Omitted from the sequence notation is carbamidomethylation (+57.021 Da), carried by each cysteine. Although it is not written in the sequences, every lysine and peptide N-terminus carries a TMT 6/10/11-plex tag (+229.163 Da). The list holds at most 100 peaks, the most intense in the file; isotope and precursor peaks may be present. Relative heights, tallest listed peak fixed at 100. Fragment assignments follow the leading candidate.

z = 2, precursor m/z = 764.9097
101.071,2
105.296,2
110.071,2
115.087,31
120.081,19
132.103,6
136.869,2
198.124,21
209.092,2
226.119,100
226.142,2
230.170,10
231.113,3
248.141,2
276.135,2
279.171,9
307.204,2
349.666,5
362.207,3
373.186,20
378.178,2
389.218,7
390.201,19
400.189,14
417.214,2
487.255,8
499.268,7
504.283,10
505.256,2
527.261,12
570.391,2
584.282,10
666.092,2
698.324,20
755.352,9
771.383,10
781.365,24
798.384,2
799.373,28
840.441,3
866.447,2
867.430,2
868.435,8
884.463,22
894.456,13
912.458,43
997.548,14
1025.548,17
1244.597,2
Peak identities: y1 +L 132.103; y2 +F 279.171; y4 +PQ 504.283; b1 +C 390.201; b2 +H 527.261; b3 +G 584.282; b4 +N 698.324; b5 +T 799.373; b5^2+ 400.189; b6 +L 912.458; b7 +L 1025.548; y3-18 389.218; y4-17 487.255; b5-18 781.365; a1 362.207; a2 499.268; a5 771.383; a6 884.463; a7 997.548; internal PQ-28 198.124; internal PQ 226.119; internal QF-28 248.141; internal QF 276.135; internal PQF 373.186; imm Q 101.071; imm H 110.071; imm F 120.081; tag ion 230.170
First choice: CHGNTLLPQFL
P(correct): 99%
Elemental formula: C66[13C]4H110N17[15N]O18S
Calculated mass: 1527.8071 Da
Bond coverage: 9 of 10

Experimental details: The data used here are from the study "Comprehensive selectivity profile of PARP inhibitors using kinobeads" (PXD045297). Sampled organism(s): Homo sapiens. The sample was digested using trypsin.